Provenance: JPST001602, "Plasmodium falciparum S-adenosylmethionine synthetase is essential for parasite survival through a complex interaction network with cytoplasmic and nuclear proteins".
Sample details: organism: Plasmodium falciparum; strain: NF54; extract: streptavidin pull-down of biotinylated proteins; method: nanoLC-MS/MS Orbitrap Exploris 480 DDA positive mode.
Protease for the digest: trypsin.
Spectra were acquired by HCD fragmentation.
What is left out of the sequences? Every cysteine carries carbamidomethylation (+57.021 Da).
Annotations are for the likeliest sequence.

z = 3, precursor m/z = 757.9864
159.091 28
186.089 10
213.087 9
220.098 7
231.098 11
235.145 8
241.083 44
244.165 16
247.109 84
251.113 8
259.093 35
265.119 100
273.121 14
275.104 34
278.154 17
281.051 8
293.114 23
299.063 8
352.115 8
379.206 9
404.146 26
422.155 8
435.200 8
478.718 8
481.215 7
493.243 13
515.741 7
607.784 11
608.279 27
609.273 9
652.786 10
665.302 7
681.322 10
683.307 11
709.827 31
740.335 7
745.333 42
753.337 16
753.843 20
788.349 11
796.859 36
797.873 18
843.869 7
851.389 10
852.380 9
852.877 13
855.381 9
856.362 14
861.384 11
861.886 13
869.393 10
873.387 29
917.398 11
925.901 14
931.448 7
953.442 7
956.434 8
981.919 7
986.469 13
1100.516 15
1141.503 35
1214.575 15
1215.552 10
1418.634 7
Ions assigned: y2 at 278.154, y3 at 379.206, y4 at 493.243, y5 at 608.279, y6 at 745.333, y7 at 873.387, y8 at 986.469, y9 at 1100.516, y10 at 1214.575, y10^2+ at 607.784, y11^2+ at 681.322, y12 at 1418.634, y12^2+ at 709.827, y13^2+ at 753.337, y14^2+ at 796.859, y15^2+ at 861.384, y16^2+ at 925.901, b2 at 293.114, b3 at 422.155, y7-18 at 855.381, y7-17 at 856.362, y14-17^2+ at 788.349, y15-18^2+ at 852.380, y15-17^2+ at 852.877, y16-17^2+ at 917.398, y17-17^2+ at 981.919, b2-18 at 275.104, b3-18 at 404.146, a2 at 265.119, EE-28 internal at 231.098, EE-18 internal at 241.083, EE internal at 259.093, y13^2+ M+1 at 753.843, y15^2+ M+1 at 861.886
Sequence: EYEEESSGFNNIQHDNTMK (secure)
Monoisotopic mass: 2270.9386 Da | Precursor error: -0.5 ppm | Explained intensity: 64% | Bonds covered: 16 of 18 | Observed mass: 2270.937 Da